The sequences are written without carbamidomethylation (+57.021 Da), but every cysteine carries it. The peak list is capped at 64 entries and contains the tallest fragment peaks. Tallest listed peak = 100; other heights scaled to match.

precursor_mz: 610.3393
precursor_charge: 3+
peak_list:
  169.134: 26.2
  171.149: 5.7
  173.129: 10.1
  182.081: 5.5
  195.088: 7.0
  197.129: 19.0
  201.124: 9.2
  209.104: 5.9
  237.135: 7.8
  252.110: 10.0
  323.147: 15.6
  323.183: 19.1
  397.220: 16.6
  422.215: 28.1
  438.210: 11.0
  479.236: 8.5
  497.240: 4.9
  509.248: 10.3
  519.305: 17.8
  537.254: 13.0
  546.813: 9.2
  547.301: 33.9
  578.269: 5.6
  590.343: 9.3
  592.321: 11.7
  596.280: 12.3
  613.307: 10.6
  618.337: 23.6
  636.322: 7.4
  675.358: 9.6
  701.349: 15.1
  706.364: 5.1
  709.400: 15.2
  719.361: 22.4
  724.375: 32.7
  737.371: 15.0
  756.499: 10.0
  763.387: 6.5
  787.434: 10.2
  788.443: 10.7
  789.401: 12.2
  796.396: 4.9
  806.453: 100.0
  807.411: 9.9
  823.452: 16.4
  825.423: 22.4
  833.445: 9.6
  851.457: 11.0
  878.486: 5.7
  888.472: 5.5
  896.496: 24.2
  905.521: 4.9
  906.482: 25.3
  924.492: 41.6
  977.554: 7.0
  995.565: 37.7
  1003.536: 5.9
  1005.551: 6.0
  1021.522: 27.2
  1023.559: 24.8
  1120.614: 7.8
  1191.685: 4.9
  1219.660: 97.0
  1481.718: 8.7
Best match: KGHDASKTVVPVVGGHAGI
Confidence: 0.99
PTMs: none | Calculated monoisotopic mass: 1827.9955 Da | Cleavages seen: 10 of 18 | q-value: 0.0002 | Protein match: Malate dehydrogenase, mitochondrial (mdh-2, O02640) | Protein positions: 189-207 | Measured neutral mass: 1827.996 Da | Order taken from the database: K1-H3, V12-G15, H16-I19
Interpreted peaks:
169.134	int VP-CO
173.129	int TV-CO
195.088	int GH
197.129	int VP
201.124	int TV
209.104	int HA
252.110	int GGH
323.147	int GGHA
323.183	b3
397.220	y4
438.210	b4
509.248	b5
547.301	int PVVGGH
578.269	b6-H2O
596.280	b6
706.364	b7-H2O
709.400	y8
724.375	b7
806.453	y9
807.411	b8-H2O
825.423	b8
896.496	a9
905.521	y10
906.482	b9-H2O
924.492	b9
995.565	a10
1005.551	b10-H2O
1023.559	b10
1120.614	b11

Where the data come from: Sample organism: Caenorhabditis elegans. Conditions of this sample: strain: syp-4::ha(ie29); gfp::cosa-1(meIs8); genotype: HA-tagged SYP-4, GFP-tagged COSA-1; material: meiotic nuclei from germline; time: young adult (48 hours after L1); medium: peptone-enriched nematode growth medium with E. coli OP50; treatment: bait: anti-HA antibody (SYP-4::HA); extract: anti-HA immunoprecipitation, in-gel digestion. Cleavage enzyme: chymotrypsin.